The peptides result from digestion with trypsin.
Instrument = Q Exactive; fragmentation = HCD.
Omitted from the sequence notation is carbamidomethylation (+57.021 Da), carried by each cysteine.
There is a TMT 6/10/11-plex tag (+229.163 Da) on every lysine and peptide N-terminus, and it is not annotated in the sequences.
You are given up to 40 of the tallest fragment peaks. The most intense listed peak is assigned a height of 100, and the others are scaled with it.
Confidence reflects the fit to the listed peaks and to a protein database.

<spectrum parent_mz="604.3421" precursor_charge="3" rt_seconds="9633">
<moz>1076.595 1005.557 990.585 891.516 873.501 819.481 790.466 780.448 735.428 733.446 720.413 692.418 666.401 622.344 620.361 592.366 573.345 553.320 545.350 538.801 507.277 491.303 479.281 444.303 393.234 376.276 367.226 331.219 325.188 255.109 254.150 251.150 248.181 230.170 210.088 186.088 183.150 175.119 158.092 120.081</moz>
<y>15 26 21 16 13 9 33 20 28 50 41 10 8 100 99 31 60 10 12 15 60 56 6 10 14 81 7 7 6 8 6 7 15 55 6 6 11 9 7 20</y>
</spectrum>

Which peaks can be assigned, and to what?
- 376.276: y(1) +K
- 491.303: y(2) +D
- 622.344: y(3) +M
- 735.428: y(4) +I
- 393.234: b(1) +Y
- 507.277: b(2) +N
- 620.361: b(3) +I
- 733.446: b(4) +L
- 790.466: b(5) +G
- 891.516: b(6) +T
- 1005.557: b(7) +N
- 1076.595: b(8) +A
- 873.501: b(6)-H2O
- 479.281: a(2)
- 592.366: a(3)
- 158.092: int(NA-CO)
- 186.088: int(NA)
- 230.170: tag ion

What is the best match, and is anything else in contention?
{"YNILGTNAIMDK": "firm, 99%"}
Probable co-eluting peptide: TLEFVPINLHLQR, 3+, precursor 603.69. Ions: y(1) 175.119, b(2) 444.303, y(4) 553.320, b(3) 573.345, y(5) 666.401, b(4) 720.413, y(6) 780.448, b(5) 819.481, y(8) 990.585